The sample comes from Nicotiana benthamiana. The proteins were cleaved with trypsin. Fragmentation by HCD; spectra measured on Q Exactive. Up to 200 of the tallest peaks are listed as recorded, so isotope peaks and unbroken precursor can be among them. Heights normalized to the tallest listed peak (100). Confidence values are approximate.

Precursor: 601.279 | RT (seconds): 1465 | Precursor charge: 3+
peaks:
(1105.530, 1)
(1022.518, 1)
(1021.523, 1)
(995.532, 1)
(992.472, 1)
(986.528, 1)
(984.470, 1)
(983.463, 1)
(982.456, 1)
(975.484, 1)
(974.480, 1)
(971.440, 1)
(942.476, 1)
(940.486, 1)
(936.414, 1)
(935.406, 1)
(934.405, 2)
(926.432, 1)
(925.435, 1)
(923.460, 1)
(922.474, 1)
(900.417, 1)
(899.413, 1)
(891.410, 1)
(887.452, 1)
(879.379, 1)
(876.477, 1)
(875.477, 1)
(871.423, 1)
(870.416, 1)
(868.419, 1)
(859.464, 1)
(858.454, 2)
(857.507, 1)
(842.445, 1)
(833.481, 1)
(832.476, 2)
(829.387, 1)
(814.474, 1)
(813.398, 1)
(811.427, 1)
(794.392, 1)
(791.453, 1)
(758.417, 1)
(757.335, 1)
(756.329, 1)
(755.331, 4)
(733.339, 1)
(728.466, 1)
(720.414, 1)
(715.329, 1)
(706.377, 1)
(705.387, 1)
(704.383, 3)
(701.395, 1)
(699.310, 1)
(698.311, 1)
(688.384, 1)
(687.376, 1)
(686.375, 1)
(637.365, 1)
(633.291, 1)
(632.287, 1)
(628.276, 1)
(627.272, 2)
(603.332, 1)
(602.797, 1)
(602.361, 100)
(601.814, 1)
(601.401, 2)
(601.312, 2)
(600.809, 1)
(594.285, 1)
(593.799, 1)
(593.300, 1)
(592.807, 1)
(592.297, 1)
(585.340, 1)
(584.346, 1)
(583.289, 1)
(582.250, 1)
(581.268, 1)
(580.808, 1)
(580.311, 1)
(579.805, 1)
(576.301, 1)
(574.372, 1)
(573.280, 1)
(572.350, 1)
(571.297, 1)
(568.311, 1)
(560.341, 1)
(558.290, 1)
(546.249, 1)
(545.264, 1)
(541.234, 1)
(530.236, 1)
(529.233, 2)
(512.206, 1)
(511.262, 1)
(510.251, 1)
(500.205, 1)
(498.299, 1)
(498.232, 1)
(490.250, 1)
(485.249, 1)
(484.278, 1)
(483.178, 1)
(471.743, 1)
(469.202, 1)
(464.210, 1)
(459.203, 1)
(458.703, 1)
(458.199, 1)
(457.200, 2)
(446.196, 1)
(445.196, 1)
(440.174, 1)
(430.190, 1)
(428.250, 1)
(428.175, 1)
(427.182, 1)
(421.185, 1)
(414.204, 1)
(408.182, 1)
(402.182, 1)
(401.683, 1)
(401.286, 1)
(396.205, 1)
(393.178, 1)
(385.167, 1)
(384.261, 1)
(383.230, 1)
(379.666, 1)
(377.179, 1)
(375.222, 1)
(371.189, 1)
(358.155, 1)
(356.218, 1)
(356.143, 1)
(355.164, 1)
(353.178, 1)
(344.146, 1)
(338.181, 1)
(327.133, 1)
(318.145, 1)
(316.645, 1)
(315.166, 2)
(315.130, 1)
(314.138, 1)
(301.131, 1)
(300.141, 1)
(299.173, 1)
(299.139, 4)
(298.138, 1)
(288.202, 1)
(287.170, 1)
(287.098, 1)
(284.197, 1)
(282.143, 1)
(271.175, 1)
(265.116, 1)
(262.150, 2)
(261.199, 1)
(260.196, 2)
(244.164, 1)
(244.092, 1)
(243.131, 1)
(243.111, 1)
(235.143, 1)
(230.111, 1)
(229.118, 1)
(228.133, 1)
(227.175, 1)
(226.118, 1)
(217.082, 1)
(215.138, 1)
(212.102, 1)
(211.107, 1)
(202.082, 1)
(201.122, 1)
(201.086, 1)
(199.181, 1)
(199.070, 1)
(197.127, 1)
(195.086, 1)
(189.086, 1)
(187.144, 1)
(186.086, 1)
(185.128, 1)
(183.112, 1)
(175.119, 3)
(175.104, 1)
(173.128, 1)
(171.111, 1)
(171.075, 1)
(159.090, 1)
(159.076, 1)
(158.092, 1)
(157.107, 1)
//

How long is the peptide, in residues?
A total of 17 residues.

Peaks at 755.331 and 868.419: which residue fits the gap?
The gap is 113.088, which matches leucine or isoleucine (L/I), residue mass 113.084.

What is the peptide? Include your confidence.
{"HYLAM[+15.9949]TSGGLGAYSDSR": "99%"}

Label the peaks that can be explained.
y1+ (175.12), y2+ (262.15), y3+ (377.18), y4+ (464.21), y5+ (627.27), y5++ (314.14), y6+ (698.31), y7+ (755.33), y8+ (868.42), y9+ (925.44), y10+ (982.46), b2+ (301.13), b4+ (485.25), b4++ (243.13), b5+ (632.29), b5++ (316.65), b6+ (733.34), b9+ (934.41), y1-H2O+ (157.11), y1-NH3+ (158.09), y4-H2O+ (446.20), b3-H2O+ (396.21), b6-H2O+ (715.33), b7-H2O++ (401.68), b8-H2O++ (430.19), int. SGG (202.08), int. GGL (228.13), int. GLGA (299.17), int. SGGL (315.17), y5+ isotope (628.28), b5+ isotope (633.29), y6+ isotope (699.31), y7+ isotope (756.33), y7+ 2nd isotope (757.34), y9+ isotope (926.43), b9+ isotope (935.41), b9+ 2nd isotope (936.41), y10+ isotope (983.46), y10+ 2nd isotope (984.47)